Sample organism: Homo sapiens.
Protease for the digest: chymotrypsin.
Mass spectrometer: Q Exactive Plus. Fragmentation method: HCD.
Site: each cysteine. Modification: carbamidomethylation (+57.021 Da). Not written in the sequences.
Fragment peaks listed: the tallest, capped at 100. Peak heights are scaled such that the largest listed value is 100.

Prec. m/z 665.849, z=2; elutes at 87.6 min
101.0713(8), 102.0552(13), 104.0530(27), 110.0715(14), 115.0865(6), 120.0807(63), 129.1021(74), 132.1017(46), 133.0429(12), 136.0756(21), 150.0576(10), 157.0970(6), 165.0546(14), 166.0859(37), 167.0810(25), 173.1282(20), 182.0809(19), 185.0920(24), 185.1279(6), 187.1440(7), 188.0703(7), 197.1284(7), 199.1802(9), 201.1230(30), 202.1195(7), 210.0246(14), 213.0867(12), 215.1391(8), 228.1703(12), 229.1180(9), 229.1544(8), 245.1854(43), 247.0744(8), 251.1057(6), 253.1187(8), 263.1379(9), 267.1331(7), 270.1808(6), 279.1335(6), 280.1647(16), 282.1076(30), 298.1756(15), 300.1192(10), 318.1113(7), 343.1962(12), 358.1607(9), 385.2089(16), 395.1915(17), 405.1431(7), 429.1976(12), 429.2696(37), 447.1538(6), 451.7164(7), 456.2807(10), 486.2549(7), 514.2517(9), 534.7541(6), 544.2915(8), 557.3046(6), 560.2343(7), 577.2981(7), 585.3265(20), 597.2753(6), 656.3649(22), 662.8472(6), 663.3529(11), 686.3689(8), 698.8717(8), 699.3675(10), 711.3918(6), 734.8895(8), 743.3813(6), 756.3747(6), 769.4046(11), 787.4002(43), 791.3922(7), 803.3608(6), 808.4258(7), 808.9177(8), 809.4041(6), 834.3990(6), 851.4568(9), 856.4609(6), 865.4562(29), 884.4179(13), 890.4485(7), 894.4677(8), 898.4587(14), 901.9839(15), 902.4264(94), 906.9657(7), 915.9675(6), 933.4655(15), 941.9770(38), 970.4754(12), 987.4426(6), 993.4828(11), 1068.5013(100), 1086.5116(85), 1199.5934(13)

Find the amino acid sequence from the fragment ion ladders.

A neutral mass of 1329.683 Da follows from the precursor at m/z 665.849 with charge 2+.

y ladder as read from the C-terminus, with water plus a proton (19.018) as the base:
y1 132.1017: +113.0839 = L/I
y2 245.1854: +113.0837 = L/I
y4 429.2696: +184.0842 = a gap (could be P + S, in either order)
y5 544.2915: +115.0219 = D
From the last y ion to the whole peptide (MH+): 786.40 = an unread stretch

b series (read from the N-terminus; start 1.007, a proton):
b2 228.1703: +227.1630 = a gap (could be K + V, in either order)
b3 343.1962: +115.0259 = D
b4 456.2807: +113.0845 = L/I
b5 585.3265: +129.0458 = E
b6 656.3649: +71.0384 = A
b7 787.4002: +131.0353 = M
b8 902.4264: +115.0262 = D
b10 1086.5116: +184.0852 = a gap (could be P + S, in either order)
b11 1199.5934: +113.0818 = L/I
Whole peptide (MH+, less water) minus the last b ion: 113.09 = L/I

The steps fix {227.1630}DLEAMD{184.0852}LL, where a mass stands for residues that they leave open. L is written for L/I.

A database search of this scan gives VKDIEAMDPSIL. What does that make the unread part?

227.1630 Da is VK, whose residues add up to 227.163.
184.0852 Da is PS, whose residues add up to 184.085.
Total: 1329.685 Da calculated, 1329.683 Da from the precursor.

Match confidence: high
Peak assignments: imm(E) 102.0552; imm(M) 104.0530; y1+ 132.1017; b2+ 228.1703; y2+ 245.1854; PSI-H2O internal 280.1647; DPS-H2O internal 282.1076; PSI internal 298.1756; DPS internal 300.1192; AMD internal 318.1113; b3+ 343.1962; DIE internal 358.1607; DIEA internal 429.1976; y4+ 429.2696; EAMD internal 447.1538; b8++ 451.7164; b4+ 456.2807; KDIE internal 486.2549; b10-H2O++ 534.7541; y5+ 544.2915; b5+ 585.3265; b6+ 656.3649; b7+ 787.4002; b8-H2O+ 884.4179; b8+ 902.4264; b10-H2O+ 1068.5013; b10+ 1086.5116; b11+ 1199.5934